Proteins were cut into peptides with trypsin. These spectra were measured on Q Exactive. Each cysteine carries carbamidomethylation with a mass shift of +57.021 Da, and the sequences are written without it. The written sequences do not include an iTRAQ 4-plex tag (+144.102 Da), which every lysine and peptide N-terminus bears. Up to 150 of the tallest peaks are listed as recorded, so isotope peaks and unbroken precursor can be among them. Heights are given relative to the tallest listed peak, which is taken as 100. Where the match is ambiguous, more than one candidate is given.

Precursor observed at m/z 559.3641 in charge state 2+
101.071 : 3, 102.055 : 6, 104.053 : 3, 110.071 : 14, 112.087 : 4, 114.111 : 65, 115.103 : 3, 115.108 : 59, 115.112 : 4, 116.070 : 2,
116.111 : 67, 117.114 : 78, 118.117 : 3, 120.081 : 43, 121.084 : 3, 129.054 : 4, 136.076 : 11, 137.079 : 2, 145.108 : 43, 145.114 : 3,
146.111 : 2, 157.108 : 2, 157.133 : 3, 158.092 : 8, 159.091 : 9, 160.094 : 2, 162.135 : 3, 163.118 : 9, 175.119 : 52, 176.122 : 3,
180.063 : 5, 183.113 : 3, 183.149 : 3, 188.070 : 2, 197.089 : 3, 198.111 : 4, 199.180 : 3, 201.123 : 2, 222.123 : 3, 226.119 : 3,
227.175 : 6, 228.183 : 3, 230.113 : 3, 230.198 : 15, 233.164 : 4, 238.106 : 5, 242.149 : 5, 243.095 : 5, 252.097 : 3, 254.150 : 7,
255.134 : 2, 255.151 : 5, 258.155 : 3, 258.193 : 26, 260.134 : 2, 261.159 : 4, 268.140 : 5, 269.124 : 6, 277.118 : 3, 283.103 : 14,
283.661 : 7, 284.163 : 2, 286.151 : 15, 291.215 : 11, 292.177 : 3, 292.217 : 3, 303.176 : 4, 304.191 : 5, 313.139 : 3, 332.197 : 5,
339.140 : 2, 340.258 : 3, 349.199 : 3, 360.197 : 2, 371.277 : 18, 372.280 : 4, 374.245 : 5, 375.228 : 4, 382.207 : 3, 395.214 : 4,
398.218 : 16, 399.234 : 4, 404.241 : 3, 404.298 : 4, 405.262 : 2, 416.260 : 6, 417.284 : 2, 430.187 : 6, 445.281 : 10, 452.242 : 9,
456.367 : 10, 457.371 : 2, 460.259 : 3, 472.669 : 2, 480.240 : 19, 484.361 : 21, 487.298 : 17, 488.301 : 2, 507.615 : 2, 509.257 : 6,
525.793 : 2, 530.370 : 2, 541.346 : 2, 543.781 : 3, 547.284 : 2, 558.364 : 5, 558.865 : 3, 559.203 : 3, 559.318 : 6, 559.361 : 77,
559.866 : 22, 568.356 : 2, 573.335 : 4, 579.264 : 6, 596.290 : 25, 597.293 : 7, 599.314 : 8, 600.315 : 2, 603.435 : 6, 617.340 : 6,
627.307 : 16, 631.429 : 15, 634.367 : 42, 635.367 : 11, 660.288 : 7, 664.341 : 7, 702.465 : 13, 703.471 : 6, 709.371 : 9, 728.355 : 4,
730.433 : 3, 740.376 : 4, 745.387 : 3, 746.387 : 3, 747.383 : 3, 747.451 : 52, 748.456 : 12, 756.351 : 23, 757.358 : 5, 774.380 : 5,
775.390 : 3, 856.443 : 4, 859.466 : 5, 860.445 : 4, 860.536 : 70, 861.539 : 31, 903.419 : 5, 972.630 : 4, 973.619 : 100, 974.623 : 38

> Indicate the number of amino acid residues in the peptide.
It contains 8 residues.

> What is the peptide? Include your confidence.
LLLFAIQR (confidence 0.99)

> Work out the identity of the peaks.
reporter ion 117.11, precursor²⁺ 559.36, y7 860.54, reporter ion 116.11, reporter ion 114.11, reporter ion 115.11, y6 747.45, y1 175.12, immonium F 120.08, cleaved tag 145.11, y5 634.37, y7+i 861.54, b1 258.19, precursor²⁺+i 559.87, b3 484.36, b2 371.28, y4 487.30, y2-NH3 286.15, a1 230.20, b4 631.43, b5 702.47, y6+i 748.46, y5+i 635.37, internal LLFA 445.28, a3 456.37, y1-NH3 158.09, b5+i 703.47, a4 603.44, y3 416.26, y5-NH3 617.34, internal LL 227.18, internal LFA 332.20, internal IQ 242.15, internal LLF 374.25, y3-NH3 399.23, internal LF 261.16, reporter ion 115.11, internal LF-CO 233.16, y2 303.18, b2+i 372.28, immonium R-NH3 112.09, y1+i 176.12, immonium F+i 121.08, immonium Q 101.07, reporter ion 115.10, internal LL-CO 199.18, reporter ion+i 118.12, y4+i 488.30, a3+i 457.37, y1-H2O 157.11, cleaved tag+i 146.11

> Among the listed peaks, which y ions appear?
y1, y2, y3, y4, y5, y6 and y7.

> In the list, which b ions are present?
b1, b2, b3, b4 and b5.